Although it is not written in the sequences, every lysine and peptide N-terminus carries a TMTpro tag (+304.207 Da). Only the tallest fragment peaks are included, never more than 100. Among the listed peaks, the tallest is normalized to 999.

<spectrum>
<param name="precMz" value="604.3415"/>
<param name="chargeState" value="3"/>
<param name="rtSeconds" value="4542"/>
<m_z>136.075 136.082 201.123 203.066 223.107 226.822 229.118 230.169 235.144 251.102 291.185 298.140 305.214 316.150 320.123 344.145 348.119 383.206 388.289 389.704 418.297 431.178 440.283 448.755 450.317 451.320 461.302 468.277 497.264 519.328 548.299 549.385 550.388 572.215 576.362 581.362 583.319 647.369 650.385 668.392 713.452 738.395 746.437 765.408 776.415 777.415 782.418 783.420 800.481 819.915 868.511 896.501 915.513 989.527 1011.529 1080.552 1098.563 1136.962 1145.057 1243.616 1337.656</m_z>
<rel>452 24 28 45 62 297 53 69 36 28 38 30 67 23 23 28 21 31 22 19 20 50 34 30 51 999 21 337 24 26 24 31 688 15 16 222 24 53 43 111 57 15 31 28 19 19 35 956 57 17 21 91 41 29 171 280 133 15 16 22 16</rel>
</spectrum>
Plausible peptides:
  YISDIDSYVK | near certain, 99%
Modifications: only the fixed ones
Monoisotopic mass: 1810.0010 Da
Matched intensity: 82%
Cleavages seen: 9 of 9
Precursor neutral mass: 1810.003 Da
Order not shown by the fragments: none
Matched peaks: 136.075 -> immonium Y; 201.123 -> IS internal; 203.066 -> SD internal; 223.107 -> SY-CO internal; 229.118 -> DI internal; 251.102 -> SY internal; 298.140 -> ISD-H2O internal; 305.214 -> tag ion; 316.150 -> ISD internal; 344.145 -> DID internal; 431.178 -> SDID internal; 440.283 -> a1; 451.320 -> y1; 468.277 -> b1; 550.388 -> y2; 581.362 -> b2; 650.385 -> b3-H2O; 668.392 -> b3; 713.452 -> y3; 765.408 -> b4-H2O; 783.420 -> b4; 800.481 -> y4; 868.511 -> a5; 896.501 -> b5; 915.513 -> y5; 1011.529 -> b6; 1080.552 -> b7-H2O; 1098.563 -> b7; 1243.616 -> b8-H2O

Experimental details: Proteolysis was carried out with trypsin. The instrument used was Orbitrap Fusion Lumos.